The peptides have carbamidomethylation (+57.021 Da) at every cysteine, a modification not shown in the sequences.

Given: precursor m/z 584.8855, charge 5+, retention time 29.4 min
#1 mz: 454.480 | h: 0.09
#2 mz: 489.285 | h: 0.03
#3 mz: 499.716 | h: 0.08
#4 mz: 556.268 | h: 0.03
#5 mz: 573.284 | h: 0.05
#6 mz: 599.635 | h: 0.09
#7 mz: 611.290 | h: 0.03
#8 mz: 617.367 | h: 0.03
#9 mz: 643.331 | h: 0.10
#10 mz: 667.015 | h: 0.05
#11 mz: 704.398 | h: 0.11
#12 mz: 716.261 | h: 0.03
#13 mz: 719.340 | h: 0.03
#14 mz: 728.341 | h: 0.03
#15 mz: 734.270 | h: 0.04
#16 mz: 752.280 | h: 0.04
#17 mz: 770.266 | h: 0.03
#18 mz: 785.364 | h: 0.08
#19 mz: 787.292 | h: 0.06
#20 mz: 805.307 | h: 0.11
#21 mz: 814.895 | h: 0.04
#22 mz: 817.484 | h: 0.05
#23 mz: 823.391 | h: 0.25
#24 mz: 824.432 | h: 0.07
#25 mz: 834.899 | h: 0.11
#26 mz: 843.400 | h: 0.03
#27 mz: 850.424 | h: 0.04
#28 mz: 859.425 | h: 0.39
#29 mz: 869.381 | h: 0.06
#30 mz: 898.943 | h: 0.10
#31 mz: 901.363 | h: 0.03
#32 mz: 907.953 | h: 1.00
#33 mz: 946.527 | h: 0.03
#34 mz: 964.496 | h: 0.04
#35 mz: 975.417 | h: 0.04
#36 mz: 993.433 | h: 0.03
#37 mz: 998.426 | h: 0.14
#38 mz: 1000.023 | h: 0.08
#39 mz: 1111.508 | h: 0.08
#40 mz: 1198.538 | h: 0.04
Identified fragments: 573.284 -> y16^3+; 617.367 -> y5; 643.331 -> y18^3+; 667.015 -> y19^3+; 704.398 -> y6; 814.895 -> y15-H2O^2+; 817.484 -> y7; 850.424 -> y16-H2O^2+; 859.425 -> y16^2+; 898.943 -> y17-H2O^2+; 907.953 -> y17^2+; 946.527 -> y8; 964.496 -> y18^2+; 975.417 -> b11-H2O; 993.433 -> b11; 1000.023 -> y19^2+
Plausible peptides: {"GGSTGYDNAVALPAGGRGDEEELSKENVK": "90%"}
PTMs: none; Chemical formula: C121H194N36O48; Precursor mass error: +2.2 ppm; Cleavages seen: 8 of 28; Precursor neutral mass: 2919.391 Da

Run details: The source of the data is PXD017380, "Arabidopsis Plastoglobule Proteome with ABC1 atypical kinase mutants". Source species: Arabidopsis thaliana. Recorded for this sample: strain: Col-0; time: 2.5 weeks growth; medium: soil, 16 hour photoperiod. Digestion enzyme: trypsin. Spectrometer: Q Exactive.